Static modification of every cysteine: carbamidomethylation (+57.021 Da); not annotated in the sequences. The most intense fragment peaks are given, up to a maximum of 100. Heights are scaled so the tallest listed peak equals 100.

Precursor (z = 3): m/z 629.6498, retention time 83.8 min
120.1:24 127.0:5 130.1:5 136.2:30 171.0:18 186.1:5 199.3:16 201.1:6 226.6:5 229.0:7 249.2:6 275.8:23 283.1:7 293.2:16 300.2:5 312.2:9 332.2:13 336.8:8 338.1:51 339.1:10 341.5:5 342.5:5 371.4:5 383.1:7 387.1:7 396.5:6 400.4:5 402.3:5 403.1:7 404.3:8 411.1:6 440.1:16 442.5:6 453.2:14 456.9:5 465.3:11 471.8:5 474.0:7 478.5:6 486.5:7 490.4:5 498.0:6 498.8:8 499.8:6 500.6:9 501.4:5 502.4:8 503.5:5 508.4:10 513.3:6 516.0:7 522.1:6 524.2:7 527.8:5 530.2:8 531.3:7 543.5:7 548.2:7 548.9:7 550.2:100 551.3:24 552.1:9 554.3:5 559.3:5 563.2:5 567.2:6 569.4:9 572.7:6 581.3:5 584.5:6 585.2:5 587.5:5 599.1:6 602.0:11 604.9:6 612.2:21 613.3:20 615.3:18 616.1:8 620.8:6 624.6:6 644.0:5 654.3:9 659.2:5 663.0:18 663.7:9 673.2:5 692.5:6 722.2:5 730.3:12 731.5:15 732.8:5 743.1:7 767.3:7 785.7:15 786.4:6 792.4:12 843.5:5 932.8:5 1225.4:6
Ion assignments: 338.1 [y2 +YR], 453.2 [y3 +N(+0.98)], 550.2 [y4 +P], 275.8 [y4++], 332.2 [y5++ +L], 792.4 [y6 +E], 478.5 [y7++ +Y], 199.3 [b2 +VV], 336.8 [b6++], 785.7 [b7 +I], 654.3 [b6-H2O], 171.0 [a2], 300.2 [a3], 120.1 [F immonium], 136.2 [Y immonium], 551.3 [y4 iso1]
Candidate peptides: {"VVEGTWIFYELPN(+0.98)YR": "98%"}
Modified residues: deamidation on N13
Monoisotopic mass: 1885.9251 Da
Precursor error: +1.3 ppm
Cleavages seen: 9 of 14
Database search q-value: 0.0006
Protein: Gamma-crystallin S (Crygs, O35486)
Protein positions: 132-146
Protein's organism: Mus musculus
Measured neutral mass: 1885.928 Da
Order not fixed by the main ion series: E3-W6, Y14-R15

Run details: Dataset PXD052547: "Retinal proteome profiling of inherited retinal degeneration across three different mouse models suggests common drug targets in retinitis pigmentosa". Species sampled: Mus musculus. Sample details: material: retina; genotype: RhoP23H/WT heterozygous; health: retinitis pigmentosa model (autosomal dominant). The digest was prepared with trypsin. Mass spectrometer Orbitrap Fusion Lumos, fragmentation HCD. Fragment m/z values are accurate only to about 0.5.